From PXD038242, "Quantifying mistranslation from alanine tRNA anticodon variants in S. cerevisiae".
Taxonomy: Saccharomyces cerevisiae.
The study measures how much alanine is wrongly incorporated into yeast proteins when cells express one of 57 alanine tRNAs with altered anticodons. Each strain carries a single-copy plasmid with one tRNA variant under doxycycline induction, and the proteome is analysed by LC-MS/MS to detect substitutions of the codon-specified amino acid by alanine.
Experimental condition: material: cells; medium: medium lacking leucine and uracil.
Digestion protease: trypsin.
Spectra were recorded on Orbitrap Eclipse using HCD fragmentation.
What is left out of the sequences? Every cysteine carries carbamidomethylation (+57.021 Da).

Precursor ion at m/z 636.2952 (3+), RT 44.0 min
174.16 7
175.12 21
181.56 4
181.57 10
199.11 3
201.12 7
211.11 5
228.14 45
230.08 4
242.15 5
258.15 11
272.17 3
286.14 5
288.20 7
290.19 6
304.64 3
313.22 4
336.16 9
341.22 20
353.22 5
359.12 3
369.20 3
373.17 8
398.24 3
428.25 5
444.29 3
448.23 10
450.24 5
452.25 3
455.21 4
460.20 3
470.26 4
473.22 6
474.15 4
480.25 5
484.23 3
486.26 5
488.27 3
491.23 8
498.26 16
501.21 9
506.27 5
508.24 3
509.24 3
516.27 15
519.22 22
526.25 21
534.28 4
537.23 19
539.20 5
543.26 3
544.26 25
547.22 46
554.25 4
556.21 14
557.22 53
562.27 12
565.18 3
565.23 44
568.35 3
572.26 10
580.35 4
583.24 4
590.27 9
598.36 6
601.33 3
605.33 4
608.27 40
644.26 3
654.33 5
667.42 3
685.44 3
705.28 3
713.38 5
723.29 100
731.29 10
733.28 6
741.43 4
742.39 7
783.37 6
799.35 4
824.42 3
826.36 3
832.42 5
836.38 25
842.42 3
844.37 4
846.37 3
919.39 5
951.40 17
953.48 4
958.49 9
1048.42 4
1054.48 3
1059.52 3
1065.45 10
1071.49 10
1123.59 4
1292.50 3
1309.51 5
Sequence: GK[+42.0106]ISK[+42.0106]DENDIDCCIR
Estimated confidence: favoured
Lower-ranked matches: [+42.0106]-GKISK[+42.0106]DENDIDCCIR - outside chance
Positional isomers that this scan does not fully resolve.
From protein: m7GpppN-mRNA hydrolase (DCP2, P53550) | Location: 134-148 | Organism: Saccharomyces cerevisiae
Annotated peaks for the first candidate: 175.12 is y1, 211.11 is b2-17, 228.14 is b2, 288.20 is y2, 304.64 is y4^2+, 313.22 is a3, 341.22 is b3, 359.12 is internal DEN, 373.17 is internal SK[+42.0106]D, 428.25 is b4, 448.23 is y3, 474.15 is internal DEND, 486.26 is internal ISK[+42.0106]D, 580.35 is b5-18, 598.36 is b5, 608.27 is y4, 705.28 is y5-18, 713.38 is b6, 723.29 is y5, 824.42 is b7-18, 836.38 is y6, 842.42 is b7, 951.40 is y7, 1048.42 is y8-17, 1054.48 is b9-17, 1065.45 is y8, 1071.49 is b9, 1292.50 is y10-17, 1309.51 is y10